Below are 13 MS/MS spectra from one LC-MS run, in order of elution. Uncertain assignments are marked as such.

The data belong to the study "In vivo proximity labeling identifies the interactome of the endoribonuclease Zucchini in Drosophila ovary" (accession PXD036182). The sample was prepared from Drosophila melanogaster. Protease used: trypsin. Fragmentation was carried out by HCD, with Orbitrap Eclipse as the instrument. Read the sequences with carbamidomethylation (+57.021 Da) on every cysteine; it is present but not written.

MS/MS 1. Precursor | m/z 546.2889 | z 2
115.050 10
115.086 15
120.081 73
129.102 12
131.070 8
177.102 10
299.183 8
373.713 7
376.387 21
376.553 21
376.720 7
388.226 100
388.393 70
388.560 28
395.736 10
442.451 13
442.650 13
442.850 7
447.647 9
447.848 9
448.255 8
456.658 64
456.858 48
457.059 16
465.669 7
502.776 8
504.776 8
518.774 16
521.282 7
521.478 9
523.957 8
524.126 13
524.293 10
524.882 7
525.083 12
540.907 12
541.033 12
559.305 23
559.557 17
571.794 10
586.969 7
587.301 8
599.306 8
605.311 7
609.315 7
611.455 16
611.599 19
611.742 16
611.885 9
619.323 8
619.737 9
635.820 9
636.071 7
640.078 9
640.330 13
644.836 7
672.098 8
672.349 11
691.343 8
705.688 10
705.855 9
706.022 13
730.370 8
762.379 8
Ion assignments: -
Sequence: unknown

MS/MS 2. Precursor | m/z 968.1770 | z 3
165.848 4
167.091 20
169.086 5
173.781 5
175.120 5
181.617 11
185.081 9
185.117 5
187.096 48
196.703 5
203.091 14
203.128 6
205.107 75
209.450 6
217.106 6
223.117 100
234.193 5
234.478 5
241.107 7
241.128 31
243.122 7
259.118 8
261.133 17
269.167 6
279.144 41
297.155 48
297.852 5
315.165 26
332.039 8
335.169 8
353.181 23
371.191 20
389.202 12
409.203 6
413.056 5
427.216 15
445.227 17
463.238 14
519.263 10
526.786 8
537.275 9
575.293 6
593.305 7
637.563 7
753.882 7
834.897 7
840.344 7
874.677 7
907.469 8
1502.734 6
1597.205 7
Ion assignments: -
Sequence: unassigned

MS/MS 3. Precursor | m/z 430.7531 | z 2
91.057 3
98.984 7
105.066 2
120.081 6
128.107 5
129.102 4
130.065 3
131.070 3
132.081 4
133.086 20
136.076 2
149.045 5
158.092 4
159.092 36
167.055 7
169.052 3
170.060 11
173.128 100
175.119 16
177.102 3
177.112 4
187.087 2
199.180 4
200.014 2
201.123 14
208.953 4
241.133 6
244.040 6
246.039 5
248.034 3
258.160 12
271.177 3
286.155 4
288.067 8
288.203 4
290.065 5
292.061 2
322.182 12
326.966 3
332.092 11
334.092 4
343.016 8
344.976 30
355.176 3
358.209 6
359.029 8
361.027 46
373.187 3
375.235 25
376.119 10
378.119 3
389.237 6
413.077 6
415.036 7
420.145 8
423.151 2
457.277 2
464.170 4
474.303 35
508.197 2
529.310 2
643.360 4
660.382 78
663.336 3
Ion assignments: 158.092: y1-NH3+, 159.092: W immonium, 173.128: a2+, 175.119: y1+, 201.123: b2+, 258.160: int WV-CO, 271.177: y2-NH3+, 286.155: int WV, 288.203: y2+, 322.182: y5-NH3++, 355.176: int WVS-H2O, 358.209: y3-NH3+, 373.187: int WVS, 375.235: y3+, 457.277: y4-NH3+, 474.303: y4+, 643.360: y5-NH3+, 660.382: y5+
Sequence: SIWVSIR
Assignment confidence: 0.85
Chemical formula: C40H65N11O10
Bonds covered: 5 of 6
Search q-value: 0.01
Protein: Apolipophorins (apolpp, Q9V496)

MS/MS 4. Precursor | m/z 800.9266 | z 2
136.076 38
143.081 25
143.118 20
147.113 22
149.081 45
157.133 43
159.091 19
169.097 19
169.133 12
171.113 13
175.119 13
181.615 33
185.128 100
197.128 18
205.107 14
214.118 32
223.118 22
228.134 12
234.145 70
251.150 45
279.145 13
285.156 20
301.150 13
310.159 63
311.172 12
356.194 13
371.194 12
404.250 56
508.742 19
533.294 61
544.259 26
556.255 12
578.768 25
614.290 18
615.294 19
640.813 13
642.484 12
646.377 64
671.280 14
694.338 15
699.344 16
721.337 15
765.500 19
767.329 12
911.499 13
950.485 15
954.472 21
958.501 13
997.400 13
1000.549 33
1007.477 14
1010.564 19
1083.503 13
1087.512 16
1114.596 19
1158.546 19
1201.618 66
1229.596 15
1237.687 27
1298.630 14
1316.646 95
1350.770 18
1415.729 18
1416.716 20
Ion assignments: -
Sequence: no peptide assigned

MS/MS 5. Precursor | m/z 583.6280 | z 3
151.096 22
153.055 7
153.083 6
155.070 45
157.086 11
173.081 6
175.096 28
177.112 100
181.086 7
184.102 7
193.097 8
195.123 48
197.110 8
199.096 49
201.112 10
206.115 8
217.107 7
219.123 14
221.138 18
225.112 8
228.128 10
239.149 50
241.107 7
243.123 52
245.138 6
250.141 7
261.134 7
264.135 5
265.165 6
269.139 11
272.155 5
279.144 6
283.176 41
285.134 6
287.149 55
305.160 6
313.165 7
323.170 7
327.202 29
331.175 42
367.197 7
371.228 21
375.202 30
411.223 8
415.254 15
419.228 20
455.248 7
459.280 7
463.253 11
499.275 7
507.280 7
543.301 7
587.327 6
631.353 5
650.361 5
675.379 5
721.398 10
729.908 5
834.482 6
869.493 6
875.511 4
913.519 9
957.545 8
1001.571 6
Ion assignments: -
Sequence: no peptide assigned

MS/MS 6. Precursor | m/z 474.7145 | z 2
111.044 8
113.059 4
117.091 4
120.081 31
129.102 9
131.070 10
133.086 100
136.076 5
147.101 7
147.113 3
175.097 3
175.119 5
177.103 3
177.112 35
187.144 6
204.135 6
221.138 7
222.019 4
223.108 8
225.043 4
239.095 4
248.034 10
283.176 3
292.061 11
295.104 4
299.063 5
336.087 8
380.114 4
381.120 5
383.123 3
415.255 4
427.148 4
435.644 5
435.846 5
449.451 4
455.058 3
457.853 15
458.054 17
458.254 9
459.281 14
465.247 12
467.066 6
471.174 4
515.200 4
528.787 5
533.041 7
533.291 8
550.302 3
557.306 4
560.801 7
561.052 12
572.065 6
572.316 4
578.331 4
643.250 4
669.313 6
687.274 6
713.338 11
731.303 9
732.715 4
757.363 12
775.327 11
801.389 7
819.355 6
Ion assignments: -
Sequence: none found

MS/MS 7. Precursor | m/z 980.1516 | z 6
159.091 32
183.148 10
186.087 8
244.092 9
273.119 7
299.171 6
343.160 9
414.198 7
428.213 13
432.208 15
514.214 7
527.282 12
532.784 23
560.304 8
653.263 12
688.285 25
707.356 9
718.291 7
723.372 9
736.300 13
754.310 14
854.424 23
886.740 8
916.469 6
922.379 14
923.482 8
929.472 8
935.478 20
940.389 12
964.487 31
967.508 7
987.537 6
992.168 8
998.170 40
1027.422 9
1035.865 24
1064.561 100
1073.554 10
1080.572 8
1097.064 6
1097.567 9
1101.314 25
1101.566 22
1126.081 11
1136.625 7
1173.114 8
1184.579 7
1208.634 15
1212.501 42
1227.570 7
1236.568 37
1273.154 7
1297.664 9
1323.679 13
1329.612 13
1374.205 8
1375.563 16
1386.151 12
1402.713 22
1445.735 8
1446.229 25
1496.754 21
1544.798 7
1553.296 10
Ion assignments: -
Sequence: no peptide assigned

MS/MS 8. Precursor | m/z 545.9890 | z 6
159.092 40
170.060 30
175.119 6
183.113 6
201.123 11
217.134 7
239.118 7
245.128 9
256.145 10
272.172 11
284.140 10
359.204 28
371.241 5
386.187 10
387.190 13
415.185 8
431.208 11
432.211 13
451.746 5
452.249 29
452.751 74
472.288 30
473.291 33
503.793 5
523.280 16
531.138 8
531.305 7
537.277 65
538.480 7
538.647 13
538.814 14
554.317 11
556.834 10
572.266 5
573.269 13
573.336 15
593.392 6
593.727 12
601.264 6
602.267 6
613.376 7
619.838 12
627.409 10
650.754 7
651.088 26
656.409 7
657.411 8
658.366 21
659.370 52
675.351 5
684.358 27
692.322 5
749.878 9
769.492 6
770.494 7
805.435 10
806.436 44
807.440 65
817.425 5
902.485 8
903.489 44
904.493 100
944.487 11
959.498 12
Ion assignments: -
Sequence: no reliable match

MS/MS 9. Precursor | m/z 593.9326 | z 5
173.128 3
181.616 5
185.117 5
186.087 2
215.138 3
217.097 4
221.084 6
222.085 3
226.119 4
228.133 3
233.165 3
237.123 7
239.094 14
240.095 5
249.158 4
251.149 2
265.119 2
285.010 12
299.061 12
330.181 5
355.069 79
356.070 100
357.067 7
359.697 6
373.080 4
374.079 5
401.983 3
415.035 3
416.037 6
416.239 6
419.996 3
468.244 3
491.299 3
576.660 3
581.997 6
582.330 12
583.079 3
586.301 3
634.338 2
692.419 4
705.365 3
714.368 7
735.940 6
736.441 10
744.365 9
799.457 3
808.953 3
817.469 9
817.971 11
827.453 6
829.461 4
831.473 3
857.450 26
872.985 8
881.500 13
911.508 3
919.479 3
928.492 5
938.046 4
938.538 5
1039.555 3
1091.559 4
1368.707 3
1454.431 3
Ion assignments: 249.158: y6+++, 586.301: b5+, 692.419: y12++, 714.368: b7+, 735.940: y13++, 736.441: y13++ isotope, 799.457: a8+, 808.953: y14-NH3++, 817.469: y14++, 817.971: y14++ isotope, 827.453: b8+, 872.985: y15-NH3++, 881.500: y15++, 928.492: b9+, 938.046: y16++, 1091.559: b10+
Sequence: TAWRAAGITYIQYSNIAARILRESLK
Assignment confidence: 0.90
Chemical formula: C134H217N39O37
Bonds covered: 10 of 25
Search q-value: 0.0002
Protein: Protein stunted (sun, Q9VXN2)

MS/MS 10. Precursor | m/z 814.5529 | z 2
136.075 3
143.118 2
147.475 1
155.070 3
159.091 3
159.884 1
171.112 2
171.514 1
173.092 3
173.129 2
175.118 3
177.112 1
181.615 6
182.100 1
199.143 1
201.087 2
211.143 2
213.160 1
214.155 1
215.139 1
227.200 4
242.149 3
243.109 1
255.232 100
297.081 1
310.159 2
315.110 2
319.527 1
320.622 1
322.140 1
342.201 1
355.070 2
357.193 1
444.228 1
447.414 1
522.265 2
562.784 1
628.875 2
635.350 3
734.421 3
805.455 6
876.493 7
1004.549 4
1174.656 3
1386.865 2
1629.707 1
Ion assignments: -
Sequence: none found

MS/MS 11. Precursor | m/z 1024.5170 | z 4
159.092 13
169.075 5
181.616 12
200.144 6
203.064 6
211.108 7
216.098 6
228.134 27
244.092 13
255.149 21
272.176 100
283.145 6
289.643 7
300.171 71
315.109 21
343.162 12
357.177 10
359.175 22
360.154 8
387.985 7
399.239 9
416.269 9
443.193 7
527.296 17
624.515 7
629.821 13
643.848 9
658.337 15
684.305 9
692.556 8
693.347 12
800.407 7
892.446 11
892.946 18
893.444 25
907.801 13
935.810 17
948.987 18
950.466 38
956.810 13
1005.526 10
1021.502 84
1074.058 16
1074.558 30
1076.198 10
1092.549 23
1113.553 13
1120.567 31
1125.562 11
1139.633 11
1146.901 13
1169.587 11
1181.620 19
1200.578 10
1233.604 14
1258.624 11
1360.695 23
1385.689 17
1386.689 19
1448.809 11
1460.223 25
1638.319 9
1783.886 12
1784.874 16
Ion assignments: 159.092: W immonium, 216.098: int NE-CO, 228.134: int VQ, 244.092: int NE, 272.176: a2+, 300.171: b2+, 343.162: int VNE, 357.177: int NEL, 359.175: int VQM, 360.154: int PFD, 399.239: b3+, 527.296: b4+, 658.337: b5+, 693.347: y14++, 892.446: y18++, 892.946: y18++ isotope, 893.444: y8+, 948.987: y19++, 950.466: y9+, 1005.526: y20++, 1021.502: y10+, 1074.058: y21++, 1074.558: y21++ isotope, 1113.553: y31+++, 1120.567: y11+, 1360.695: y26++, 1385.689: y14+, 1386.689: y14+ isotope, 1783.886: y18+, 1784.874: y33++
Sequence: WIVQMVNELDM[Oxidation]PFDTIHLIGQNVGAHVAGAAAQEFTR
Assignment confidence: 0.85
Chemical formula: C182H280N50O54S2
Bonds covered: 15 of 36
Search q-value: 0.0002
Protein: Vitellogenin-1 (Yp1, P02843)

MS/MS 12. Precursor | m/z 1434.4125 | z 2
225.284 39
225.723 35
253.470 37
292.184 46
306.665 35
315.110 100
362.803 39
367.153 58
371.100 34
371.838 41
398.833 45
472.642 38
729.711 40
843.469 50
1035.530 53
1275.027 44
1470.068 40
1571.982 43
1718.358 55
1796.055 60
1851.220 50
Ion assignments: -
Sequence: unidentified

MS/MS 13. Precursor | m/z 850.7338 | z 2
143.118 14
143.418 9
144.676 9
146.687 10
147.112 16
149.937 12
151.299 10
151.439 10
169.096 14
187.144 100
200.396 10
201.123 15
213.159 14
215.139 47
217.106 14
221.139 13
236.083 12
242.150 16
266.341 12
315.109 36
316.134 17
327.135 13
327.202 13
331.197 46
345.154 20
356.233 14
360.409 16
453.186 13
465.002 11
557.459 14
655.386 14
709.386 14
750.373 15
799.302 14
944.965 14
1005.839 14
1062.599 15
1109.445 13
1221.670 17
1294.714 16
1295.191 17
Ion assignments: -
Sequence: no confident match